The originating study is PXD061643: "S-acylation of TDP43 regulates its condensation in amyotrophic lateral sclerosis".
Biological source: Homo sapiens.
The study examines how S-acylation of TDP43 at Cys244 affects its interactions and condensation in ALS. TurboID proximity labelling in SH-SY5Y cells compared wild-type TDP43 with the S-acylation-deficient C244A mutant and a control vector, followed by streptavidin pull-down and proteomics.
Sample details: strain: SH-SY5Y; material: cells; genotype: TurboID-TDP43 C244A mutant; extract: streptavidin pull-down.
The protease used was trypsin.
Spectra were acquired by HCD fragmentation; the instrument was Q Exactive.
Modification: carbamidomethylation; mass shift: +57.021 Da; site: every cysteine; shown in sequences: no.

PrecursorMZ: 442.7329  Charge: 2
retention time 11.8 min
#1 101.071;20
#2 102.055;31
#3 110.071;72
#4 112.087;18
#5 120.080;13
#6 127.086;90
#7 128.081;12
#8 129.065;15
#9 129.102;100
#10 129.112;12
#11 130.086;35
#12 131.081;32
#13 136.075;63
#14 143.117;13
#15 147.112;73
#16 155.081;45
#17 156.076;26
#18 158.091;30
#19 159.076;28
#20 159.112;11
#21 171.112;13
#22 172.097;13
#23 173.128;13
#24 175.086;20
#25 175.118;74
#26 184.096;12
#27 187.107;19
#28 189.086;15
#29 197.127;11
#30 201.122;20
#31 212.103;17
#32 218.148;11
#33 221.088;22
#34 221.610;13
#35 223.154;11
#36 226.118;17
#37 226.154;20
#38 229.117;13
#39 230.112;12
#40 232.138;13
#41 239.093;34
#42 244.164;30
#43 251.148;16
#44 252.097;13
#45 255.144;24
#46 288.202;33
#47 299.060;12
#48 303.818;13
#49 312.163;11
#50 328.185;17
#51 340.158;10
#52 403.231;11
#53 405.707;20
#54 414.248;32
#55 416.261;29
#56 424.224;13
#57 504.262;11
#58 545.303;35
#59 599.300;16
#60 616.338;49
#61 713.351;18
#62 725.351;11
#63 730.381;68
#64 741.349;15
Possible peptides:
#1 GPNAEQLR	very strong
Monoisotopic mass: 883.4512 Da
Precursor mass error: +0.1 ppm
Fragment assignments: 101.071 = imm. Q, 102.055 = imm. E, 112.087 = imm. R-17, 127.086 = a2, 129.112 = imm. R, 155.081 = b2, 158.091 = y1-17, 175.118 = y1, 252.097 = b3-17, 288.202 = y2, 312.163 = a4, 340.158 = b4, 405.707 = y7-17^2, 416.261 = y3, 545.303 = y4, 616.338 = y5, 713.351 = y6-17, 730.381 = y6